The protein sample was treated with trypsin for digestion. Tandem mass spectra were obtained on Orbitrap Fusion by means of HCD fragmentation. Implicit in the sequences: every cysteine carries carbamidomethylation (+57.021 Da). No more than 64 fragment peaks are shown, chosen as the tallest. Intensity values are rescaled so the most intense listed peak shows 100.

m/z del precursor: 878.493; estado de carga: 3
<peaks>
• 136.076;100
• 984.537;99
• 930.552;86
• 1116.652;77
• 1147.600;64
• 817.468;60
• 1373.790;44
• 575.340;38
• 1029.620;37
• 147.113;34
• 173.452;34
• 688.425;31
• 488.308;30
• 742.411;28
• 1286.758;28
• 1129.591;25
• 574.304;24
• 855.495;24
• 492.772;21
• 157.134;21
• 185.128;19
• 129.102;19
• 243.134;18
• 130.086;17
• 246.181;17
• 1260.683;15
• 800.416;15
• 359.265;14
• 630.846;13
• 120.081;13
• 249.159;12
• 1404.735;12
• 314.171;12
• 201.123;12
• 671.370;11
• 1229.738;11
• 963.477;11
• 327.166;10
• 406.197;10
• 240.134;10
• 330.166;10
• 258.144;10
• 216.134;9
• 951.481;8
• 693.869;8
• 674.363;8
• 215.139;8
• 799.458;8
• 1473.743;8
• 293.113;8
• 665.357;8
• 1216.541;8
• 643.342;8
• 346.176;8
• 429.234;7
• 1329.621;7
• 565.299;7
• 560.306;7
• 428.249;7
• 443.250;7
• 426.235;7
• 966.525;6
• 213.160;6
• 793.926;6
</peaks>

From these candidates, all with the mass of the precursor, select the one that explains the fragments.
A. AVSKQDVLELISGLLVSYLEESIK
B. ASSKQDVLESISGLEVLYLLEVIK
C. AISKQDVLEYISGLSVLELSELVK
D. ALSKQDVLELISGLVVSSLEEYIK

C, AISKQDVLEYISGLSVLELSELVK. For the b and y ions, the match counts are 2 for A, 3 for B, 26 for C and 8 for D.

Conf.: firm, 99%
Ion assignments: y(1) 147.113, y(2) 246.181, y(3) 359.265, y(4) 488.308, y(5) 575.340, y(6) 688.425, y(7) 817.468, y(8) 930.552, y(9) 1029.620, y(10) 1116.652, y(11) 1229.738, y(12) 1286.758, y(13) 1373.790, b(2) 185.128, b(6) 643.342, b(7) 742.411, b(8) 855.495, b(8)^2 428.249, b(9) 984.537, b(9)^2 492.772, b(10) 1147.600, b(10)^2 574.304, b(11) 1260.683, b(11)^2 630.846, b(12)^2 674.363, b(13) 1404.735, y(1)-18 129.102, y(1)-17 130.086, y(7)-18 799.458, b(9)-18 966.525, b(10)-18 1129.591, b(10)-18^2 565.299, b(12)-18^2 665.357, b(13)-18^2 693.869, b(15)-18^2 793.926, a(2) 157.134, int IS 201.123, int VL 213.160, int LE-28 215.139, int SK 216.134, int ISG-18 240.134, int LE 243.134, int ISG 258.144, int EY 293.113, int ELS 330.166, int LEY 406.197, int SVLE 429.234, int LELS 443.250, Y immonium 136.076